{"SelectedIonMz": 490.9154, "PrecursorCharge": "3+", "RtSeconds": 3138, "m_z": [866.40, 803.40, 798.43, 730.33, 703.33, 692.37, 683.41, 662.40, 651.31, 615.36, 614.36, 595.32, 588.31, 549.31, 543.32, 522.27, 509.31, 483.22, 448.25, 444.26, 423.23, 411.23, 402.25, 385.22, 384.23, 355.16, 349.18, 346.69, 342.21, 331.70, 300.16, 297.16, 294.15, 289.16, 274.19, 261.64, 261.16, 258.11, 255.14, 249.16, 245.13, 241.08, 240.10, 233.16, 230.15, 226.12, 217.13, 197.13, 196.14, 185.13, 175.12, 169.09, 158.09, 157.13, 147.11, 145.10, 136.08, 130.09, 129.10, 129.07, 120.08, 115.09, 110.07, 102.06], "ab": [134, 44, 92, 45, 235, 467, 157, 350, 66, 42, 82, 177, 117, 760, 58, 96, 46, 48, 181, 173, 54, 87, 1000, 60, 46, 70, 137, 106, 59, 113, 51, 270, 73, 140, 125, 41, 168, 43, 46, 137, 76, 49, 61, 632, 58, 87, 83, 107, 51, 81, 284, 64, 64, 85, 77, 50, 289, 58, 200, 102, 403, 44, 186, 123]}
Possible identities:
* PAQPQEQPFVSSR - 99%
Modifications: none
Molecular formula: C64H99N19O21
Calculated monoisotopic mass: 1469.7263 Da
Error: -1.3 ppm
Explained intensity: 27%
Bond coverage: 8 of 12
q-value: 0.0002
Protein's organism: Mus musculus
Residues whose order the peaks leave open: P1-Q3, P4-Q5
Assigned peaks:
175.12  y1
349.18  y3
448.25  y4
595.32  y5
692.37  y6
346.69  y6++
297.16  b3
522.27  b5
651.31  b6
158.09  y1-NH3
245.13  y2-NH3
803.40  y7-NH3
355.16  internal-PQE
483.22  internal-QPQE
102.06  imm. E
120.08  imm. F

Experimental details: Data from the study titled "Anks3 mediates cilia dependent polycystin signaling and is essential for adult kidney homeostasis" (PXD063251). Biological source: Mus musculus. Proteolysis was carried out with trypsin. Data were collected on Q Exactive Plus.